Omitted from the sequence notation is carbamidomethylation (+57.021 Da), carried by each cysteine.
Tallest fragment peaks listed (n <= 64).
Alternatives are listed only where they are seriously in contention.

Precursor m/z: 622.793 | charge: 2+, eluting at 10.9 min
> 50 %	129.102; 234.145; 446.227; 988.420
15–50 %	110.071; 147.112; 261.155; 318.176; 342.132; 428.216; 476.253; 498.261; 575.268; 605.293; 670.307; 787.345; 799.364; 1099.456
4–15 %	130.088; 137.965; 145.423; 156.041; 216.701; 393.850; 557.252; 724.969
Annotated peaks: 147.112 = y(1), 234.145 = y(2), 446.227 = y(4), 575.268 = y(5), 787.345 = y(7), 988.420 = y(10), 670.307 = b(7), 799.364 = b(8), 129.102 = y(1)-H2O, 130.088 = y(1)-NH3, 428.216 = y(4)-H2O, 557.252 = y(5)-H2O, 1099.456 = y(11)-NH3, 342.132 = PDE internal
Rank 1: KQGGSPDEPDSK
ID confidence: 99%
Mods: none | Intensity explained: 71% | Backbone bonds with an ion: 6 of 11 | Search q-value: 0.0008 | Precursor neutral mass: 1243.571 Da | Residues whose order the peaks leave open: K1-Q2, G3-S5, P6-D7, P9-D10

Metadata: The sample material stems from Homo sapiens. Conditions of this sample: strain: HEK293T; material: cells; genotype: control vector; treatment: control (empty vector); extract: anti-Flag immunoprecipitation. The digestion used trypsin. MS instrument: Orbitrap Fusion Lumos | fragmentation: HCD.